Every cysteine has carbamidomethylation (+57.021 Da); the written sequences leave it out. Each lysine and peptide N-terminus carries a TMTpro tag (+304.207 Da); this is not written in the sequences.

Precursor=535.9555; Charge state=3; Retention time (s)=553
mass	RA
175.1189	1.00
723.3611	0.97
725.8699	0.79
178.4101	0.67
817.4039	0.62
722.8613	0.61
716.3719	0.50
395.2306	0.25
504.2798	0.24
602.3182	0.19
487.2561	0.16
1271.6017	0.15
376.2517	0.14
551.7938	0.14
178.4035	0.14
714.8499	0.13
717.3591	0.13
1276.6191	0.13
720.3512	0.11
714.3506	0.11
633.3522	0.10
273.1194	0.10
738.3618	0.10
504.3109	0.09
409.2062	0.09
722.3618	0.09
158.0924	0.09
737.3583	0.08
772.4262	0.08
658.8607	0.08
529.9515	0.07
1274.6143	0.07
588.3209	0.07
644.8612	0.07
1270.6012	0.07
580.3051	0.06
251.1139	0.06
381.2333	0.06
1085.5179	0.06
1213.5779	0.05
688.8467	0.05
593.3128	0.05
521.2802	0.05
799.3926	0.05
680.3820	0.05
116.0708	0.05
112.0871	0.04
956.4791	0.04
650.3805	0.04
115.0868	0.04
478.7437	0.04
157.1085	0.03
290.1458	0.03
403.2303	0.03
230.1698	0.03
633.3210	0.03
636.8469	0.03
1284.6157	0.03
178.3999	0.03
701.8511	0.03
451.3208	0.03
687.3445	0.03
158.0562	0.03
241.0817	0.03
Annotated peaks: 175.12 -> y1, 290.15 -> y2, 403.23 -> y3, 504.28 -> y4, 633.32 -> y5, 720.35 -> y6, 817.40 -> y7, 409.21 -> y7++, 487.26 -> y8++, 376.25 -> b1, 504.31 -> b2, 633.35 -> b3, 395.23 -> b4++, 551.79 -> b7++, 602.32 -> b8++, 658.86 -> b9++, 716.37 -> b10++, 157.11 -> y1-H2O, 158.09 -> y1-NH3, 273.12 -> y2-NH3, 799.39 -> y7-H2O, 956.48 -> y8-NH3, 478.74 -> y8-NH3++, 1085.52 -> y9-NH3, 1213.58 -> y10-NH3, 772.43 -> b4-NH3, 593.31 -> b8-H2O++, 529.95 -> parent-H2O+++, 112.09 -> imm(R-NH3)
Interpretation: AQERPSETIDR
Estimated confidence: almost certain
Modified residues: only the fixed ones
Chemical formula: C60[13C]7H113N19[15N]2O24
Monoisotopic mass: 1604.8443 Da
Precursor error: +0.2 ppm
Intensity explained: 47%
Bond coverage: 10 of 10
Protein match: Nucleolar protein 3 (NOL3, O60936)
Protein positions: 4-14
Precursor neutral mass: 1604.845 Da
Order not fixed by the main ion series: none

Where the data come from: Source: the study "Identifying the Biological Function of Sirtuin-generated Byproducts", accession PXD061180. The sample material stems from Homo sapiens. Conditions of this sample: strain: HCT116; material: cell lysate; extract: soluble fraction after 48-58 °C heat gradient; multiplexed treatments: water control, O-acetyl-ADP-ribose, ADP-ribose, nicotinamide, NAD, AMP (1 mM each). Enzyme used for proteolysis: trypsin. The mass spectrometer used was Orbitrap Fusion Lumos, with HCD as the fragmentation method.